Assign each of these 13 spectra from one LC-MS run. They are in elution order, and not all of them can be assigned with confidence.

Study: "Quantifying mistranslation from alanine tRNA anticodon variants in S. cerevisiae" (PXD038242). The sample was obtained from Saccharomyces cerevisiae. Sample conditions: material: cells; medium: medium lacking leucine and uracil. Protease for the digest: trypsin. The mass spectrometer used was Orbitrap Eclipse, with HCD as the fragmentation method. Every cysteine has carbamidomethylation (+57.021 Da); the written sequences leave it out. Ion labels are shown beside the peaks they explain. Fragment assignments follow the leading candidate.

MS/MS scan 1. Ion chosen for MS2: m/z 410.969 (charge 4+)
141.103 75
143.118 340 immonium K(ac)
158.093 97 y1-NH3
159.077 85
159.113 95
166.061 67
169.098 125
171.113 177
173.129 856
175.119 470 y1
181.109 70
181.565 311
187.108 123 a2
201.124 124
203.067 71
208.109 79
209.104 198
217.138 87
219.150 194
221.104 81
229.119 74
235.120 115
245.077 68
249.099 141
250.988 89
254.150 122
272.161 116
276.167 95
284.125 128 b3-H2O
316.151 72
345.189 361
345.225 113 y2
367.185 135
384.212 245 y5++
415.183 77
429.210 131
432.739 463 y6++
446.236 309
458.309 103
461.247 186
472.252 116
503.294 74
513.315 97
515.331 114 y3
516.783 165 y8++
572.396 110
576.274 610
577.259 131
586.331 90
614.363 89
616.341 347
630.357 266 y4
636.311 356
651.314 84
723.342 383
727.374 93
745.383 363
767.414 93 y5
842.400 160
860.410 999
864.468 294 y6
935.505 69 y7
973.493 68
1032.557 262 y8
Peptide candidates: {"VDSVAHPAPHDK(+42.01)K(+42.01)R": 0.90}
Elemental formula: C71H113N23O22

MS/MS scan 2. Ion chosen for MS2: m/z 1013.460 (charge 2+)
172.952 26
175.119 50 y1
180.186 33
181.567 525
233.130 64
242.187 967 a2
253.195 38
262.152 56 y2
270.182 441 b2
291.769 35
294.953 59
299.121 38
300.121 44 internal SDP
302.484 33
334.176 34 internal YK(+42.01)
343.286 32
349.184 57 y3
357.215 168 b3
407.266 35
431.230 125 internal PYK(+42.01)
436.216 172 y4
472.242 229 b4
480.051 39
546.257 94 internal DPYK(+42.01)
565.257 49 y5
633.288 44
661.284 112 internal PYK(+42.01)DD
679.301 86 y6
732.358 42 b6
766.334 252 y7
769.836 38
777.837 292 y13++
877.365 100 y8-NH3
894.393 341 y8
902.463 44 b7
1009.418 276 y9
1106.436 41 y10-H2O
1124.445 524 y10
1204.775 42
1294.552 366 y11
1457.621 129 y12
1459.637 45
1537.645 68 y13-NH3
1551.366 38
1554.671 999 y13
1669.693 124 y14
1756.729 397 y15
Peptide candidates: {"K(+42.01)VSDPYK(+42.01)DDQSNESSSR": 0.90}
Elemental formula: C82H128N24O36

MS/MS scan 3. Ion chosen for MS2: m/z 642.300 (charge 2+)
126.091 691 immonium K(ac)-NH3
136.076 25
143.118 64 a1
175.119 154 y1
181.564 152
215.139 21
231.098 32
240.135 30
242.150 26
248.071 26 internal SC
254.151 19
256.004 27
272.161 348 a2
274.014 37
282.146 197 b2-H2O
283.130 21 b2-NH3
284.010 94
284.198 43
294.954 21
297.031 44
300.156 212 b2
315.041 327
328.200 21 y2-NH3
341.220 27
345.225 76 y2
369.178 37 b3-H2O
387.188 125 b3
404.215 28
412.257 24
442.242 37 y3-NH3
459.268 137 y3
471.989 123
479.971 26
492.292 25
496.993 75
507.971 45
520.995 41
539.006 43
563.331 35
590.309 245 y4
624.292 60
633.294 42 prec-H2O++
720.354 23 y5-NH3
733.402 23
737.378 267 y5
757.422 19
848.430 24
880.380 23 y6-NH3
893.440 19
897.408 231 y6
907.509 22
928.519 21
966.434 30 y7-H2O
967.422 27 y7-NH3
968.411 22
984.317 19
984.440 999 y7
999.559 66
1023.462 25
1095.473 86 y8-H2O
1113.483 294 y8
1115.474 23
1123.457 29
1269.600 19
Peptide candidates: {"K(+42.01)ESCFMNK(+42.01)R": 0.90}
Elemental formula: C53H86N16O17S2

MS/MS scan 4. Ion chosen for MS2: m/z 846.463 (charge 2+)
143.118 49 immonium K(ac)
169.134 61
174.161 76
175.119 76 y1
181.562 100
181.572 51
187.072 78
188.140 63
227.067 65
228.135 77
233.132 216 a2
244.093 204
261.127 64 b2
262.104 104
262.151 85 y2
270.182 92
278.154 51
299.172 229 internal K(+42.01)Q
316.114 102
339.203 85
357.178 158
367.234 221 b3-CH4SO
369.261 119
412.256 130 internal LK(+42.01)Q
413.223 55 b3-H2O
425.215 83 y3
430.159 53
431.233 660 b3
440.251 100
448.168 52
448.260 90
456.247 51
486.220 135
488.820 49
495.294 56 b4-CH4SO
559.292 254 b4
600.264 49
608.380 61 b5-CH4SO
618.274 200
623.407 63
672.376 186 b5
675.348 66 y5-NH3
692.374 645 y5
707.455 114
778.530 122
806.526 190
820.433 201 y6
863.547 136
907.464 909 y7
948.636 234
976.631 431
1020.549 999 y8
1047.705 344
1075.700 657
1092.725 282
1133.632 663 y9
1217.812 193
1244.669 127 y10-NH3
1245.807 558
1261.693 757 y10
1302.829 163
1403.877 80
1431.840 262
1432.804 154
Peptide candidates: {"M(+15.99)LK(+42.01)QIISQPK(+42.01)YSR": 0.90}
Elemental formula: C75H126N20O22S

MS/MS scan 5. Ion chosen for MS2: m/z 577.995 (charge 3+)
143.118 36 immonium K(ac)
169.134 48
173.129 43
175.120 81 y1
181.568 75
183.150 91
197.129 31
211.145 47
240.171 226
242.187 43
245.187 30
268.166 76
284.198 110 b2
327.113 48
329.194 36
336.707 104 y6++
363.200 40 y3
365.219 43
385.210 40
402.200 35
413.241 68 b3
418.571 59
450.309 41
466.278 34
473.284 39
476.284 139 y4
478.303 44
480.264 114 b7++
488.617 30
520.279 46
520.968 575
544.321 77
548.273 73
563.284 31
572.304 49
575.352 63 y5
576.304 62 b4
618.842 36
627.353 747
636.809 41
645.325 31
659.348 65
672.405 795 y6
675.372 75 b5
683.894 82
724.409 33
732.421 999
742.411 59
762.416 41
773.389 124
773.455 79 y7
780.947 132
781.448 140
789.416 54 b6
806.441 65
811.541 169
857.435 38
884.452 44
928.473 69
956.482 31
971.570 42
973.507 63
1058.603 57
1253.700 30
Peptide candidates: {"IK(+42.01)EYVNK(+42.01)TPVLTSR": 0.65, "(+42.01)-IKEYVNK(+42.01)TPVLTSR": 0.05}

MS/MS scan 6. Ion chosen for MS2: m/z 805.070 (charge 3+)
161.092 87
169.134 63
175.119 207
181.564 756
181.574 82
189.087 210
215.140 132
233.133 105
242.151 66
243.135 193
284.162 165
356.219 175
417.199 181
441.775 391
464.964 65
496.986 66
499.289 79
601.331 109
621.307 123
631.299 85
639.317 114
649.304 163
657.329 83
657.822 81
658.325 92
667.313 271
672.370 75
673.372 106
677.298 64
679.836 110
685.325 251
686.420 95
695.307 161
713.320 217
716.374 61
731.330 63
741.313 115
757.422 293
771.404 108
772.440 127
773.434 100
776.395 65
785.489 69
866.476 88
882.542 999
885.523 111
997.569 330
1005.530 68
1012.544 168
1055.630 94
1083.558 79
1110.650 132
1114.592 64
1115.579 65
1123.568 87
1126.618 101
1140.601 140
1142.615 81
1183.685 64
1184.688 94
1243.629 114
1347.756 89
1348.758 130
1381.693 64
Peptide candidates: unassigned

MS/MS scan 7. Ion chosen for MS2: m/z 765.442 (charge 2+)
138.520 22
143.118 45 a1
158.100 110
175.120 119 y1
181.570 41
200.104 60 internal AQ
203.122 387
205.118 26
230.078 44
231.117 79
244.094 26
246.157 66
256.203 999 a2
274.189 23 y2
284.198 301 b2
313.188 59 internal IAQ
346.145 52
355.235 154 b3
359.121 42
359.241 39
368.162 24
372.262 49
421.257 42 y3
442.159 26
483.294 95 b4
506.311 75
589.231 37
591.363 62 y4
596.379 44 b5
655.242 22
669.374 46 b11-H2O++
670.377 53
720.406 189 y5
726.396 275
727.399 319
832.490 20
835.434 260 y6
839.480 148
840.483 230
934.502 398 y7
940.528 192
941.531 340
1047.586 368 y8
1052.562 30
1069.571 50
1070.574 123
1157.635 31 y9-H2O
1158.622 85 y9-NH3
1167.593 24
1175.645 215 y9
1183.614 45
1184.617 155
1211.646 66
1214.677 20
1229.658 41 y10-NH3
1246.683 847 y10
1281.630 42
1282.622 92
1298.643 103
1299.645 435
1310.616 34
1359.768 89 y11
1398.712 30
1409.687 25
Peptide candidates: {"K(+42.01)IAQLVDEK(+42.01)FVR": 0.90}
Elemental formula: C70H116N18O20

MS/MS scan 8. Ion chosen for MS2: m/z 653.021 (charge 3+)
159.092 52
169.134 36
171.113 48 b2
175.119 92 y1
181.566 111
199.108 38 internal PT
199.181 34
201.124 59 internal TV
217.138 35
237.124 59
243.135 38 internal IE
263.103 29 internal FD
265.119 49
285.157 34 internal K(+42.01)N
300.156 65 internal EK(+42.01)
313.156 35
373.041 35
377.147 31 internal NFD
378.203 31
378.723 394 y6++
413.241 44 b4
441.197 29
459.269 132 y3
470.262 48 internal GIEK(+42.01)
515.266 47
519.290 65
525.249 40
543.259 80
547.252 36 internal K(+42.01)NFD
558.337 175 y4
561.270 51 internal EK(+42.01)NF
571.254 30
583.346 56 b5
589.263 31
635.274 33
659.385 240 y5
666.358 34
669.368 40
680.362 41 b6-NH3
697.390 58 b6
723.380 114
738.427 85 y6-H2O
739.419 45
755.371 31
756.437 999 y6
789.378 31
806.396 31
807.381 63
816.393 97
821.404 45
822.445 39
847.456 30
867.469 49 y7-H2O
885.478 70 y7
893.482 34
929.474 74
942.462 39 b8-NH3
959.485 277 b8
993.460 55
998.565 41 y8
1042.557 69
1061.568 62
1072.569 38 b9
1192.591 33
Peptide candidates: {"IGIEK(+42.01)NFDLEPTVNK(+42.01)R": 0.90}
Elemental formula: C87H141N23O28

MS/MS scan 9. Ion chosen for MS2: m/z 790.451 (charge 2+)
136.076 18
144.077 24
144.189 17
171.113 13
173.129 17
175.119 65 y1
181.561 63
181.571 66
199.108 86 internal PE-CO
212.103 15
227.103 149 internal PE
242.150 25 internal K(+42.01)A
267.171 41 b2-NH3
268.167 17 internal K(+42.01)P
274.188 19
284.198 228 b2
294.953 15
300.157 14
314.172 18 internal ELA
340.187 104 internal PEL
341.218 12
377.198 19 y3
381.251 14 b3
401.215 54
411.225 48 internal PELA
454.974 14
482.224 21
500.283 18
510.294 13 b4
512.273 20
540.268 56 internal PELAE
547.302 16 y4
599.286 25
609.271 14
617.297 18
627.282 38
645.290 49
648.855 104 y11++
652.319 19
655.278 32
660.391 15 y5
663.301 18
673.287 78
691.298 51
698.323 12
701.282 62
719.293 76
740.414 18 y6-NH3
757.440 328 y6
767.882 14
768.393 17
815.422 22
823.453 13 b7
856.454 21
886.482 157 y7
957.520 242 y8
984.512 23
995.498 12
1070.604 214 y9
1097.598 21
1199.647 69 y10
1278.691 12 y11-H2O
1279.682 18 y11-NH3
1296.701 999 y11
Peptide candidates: {"LK(+42.01)PELAEPLK(+42.01)AMR": 0.90}
Elemental formula: C71H122N18O20S

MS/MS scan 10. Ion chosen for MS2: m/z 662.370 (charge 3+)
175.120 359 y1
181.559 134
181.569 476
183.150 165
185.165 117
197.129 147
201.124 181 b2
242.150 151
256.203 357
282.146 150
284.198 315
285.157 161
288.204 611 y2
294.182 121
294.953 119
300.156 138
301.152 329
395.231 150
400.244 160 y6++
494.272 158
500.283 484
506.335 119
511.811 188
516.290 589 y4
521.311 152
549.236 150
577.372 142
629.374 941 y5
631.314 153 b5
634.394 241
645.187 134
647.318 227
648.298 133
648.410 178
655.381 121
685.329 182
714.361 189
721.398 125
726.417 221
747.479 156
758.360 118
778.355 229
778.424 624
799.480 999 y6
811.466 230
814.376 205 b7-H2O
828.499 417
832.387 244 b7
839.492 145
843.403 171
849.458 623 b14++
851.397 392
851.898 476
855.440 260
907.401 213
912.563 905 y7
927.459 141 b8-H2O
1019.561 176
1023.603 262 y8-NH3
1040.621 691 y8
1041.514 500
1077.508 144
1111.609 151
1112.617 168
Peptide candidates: {"VTEMK(+42.01)NSIQIK(+42.01)LNNLR": 0.90}
Elemental formula: C85H149N25O27S

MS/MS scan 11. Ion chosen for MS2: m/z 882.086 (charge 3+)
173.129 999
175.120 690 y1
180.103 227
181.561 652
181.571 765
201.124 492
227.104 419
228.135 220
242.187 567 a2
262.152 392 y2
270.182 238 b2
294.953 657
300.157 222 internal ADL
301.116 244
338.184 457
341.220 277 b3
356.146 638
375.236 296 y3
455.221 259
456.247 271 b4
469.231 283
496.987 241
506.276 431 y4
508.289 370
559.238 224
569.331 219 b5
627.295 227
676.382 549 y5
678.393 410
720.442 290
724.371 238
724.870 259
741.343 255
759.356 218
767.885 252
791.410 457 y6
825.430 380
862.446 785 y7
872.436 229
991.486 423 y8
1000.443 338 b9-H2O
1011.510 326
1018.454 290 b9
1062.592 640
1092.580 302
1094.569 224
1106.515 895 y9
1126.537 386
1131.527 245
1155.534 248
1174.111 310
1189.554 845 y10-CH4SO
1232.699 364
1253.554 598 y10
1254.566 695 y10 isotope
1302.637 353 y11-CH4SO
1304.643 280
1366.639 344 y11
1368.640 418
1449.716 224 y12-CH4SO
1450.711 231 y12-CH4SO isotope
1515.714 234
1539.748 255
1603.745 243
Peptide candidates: {"K(+42.01)VADLSDCSLFIM(+15.99)DEADK(+42.01)MLSR": 0.90}
Elemental formula: C111H182N28O40S3

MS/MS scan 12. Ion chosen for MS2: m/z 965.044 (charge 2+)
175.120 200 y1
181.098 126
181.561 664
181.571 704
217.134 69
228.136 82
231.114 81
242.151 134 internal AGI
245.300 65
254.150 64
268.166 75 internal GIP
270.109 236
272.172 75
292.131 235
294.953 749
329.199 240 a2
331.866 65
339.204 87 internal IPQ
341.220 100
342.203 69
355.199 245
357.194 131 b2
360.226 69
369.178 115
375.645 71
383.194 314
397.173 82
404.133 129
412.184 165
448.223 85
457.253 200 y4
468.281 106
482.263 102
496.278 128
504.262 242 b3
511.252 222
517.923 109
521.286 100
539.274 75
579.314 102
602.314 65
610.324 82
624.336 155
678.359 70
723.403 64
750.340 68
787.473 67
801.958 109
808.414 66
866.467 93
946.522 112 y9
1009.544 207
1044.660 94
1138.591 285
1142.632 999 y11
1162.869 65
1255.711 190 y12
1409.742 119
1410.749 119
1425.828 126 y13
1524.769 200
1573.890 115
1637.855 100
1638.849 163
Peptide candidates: {"K(+42.01)WFK(+42.01)LPVFTAGIPQGR": 0.40}

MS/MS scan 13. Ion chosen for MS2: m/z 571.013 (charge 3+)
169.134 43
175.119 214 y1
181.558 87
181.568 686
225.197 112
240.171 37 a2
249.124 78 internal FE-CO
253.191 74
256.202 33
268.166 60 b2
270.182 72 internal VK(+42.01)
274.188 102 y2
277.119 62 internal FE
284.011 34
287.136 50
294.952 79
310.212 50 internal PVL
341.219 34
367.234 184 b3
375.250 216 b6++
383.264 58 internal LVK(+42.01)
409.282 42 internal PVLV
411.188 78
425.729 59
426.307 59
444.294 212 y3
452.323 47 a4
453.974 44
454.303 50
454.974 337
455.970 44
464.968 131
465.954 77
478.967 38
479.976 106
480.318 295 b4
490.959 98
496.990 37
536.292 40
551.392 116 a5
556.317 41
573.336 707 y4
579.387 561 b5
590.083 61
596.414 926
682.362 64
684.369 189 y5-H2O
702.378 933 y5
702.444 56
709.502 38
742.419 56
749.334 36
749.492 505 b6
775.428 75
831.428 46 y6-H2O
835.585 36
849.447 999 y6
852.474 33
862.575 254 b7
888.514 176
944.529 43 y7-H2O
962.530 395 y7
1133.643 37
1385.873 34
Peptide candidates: {"K(+42.01)PVLVK(+42.01)LFEEK(+42.01)VR": 0.85}
Elemental formula: C81H135N19O21